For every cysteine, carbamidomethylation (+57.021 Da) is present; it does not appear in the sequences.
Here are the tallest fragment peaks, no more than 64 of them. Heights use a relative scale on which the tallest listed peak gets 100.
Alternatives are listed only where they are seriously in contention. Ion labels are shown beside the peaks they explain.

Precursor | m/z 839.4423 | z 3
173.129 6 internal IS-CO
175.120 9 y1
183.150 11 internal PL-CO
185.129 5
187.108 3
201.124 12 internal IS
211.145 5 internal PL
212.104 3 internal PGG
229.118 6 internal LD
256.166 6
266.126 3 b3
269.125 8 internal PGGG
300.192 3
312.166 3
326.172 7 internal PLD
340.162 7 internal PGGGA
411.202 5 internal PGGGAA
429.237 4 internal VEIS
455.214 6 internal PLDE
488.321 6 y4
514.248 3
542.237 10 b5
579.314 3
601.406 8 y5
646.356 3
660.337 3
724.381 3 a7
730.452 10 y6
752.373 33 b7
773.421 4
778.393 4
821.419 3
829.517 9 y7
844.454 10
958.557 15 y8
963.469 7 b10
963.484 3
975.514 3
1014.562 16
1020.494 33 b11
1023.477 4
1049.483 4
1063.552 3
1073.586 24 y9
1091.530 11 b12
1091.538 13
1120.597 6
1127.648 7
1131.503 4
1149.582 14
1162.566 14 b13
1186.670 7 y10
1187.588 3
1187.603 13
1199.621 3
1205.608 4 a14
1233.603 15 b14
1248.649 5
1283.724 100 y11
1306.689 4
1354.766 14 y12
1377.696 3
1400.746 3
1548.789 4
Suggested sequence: AGHFEPLPGGGAAAPLDEVEISILR (prob. 99%)
Modified residues: none
Chemical formula: C113H178N30O35
Precursor error: -0.8 ppm
Bonds covered: 16 of 24
Organism: Streptomyces rimosus
Precursor neutral mass: 2515.305 Da
Residues the ladder does not order: A1-H3, F4-E5, P6-L7, P8-G10, S22-L24

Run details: Species sampled: Streptomyces rimosus subsp. rimosus. Recorded for this sample: material: cells. Proteolysis: trypsin. Acquisition was done on Q Exactive HF. These are deconvoluted peaks, so an ion of higher charge, the precursor included, can appear at its 1+ m/z.